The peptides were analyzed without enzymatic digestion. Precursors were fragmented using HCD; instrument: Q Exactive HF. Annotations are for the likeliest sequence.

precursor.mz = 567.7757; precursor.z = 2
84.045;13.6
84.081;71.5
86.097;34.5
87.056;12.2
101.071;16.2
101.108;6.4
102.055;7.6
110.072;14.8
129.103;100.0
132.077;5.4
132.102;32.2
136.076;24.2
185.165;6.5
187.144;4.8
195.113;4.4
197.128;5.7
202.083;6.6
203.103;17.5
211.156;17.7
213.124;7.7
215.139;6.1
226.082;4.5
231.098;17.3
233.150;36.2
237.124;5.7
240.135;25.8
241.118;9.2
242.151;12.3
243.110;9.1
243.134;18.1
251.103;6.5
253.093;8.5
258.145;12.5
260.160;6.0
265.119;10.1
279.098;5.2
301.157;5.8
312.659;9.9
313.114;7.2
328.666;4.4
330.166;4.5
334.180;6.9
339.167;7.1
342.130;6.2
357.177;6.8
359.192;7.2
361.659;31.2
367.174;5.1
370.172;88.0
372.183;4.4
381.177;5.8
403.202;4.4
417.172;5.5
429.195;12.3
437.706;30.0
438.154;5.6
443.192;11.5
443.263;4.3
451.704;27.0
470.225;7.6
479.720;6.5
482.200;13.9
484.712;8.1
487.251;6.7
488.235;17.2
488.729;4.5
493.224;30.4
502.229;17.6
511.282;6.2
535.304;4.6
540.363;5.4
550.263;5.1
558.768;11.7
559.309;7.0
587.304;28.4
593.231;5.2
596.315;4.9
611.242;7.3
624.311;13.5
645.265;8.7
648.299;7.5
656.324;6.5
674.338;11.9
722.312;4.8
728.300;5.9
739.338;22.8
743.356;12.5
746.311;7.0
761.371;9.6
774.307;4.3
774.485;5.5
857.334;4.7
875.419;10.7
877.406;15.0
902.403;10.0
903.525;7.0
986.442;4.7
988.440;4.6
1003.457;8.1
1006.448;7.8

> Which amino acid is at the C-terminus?
Leucine or isoleucine, written L/I.

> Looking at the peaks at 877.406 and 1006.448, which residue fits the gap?
The gap is 129.042, which matches glutamate (E), residue mass 129.043.

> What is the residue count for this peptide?
It contains 10 residues.

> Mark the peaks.
E-H2O immonium 84.045, K-NH3 immonium 84.081, L/I immonium 86.097, a1 101.108, E immonium 102.055, H immonium 110.072, y1 132.102, Y immonium 136.076, y2-H2O 215.139, y2 233.150, int. YT-CO 237.124, b2-H2O 240.135, b2-NH3 241.118, int. DY-CO 251.103, int. HD 253.093, b2 258.145, int. YT 265.119, int. DY 279.098, b6 2+ 312.659, b7-NH3 2+ 361.659, int. SAAH 367.174, b7 2+ 370.172, b8-NH3 2+ 443.192, b8 2+ 451.704, b5-NH3 470.225, b5 487.251, b9 2+ 502.229, p-H2O 2+ 558.768, a6 596.315, b6 624.311, y5 648.299, b7-NH3 722.312, b7 739.338, y8 877.406, b8 902.403, y9-H2O 988.440, b9 1003.457, y9 1006.448

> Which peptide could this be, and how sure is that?
KESAAHDYTL
Match confidence: 99%

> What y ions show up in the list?
y1, y2, y5, y8 and y9.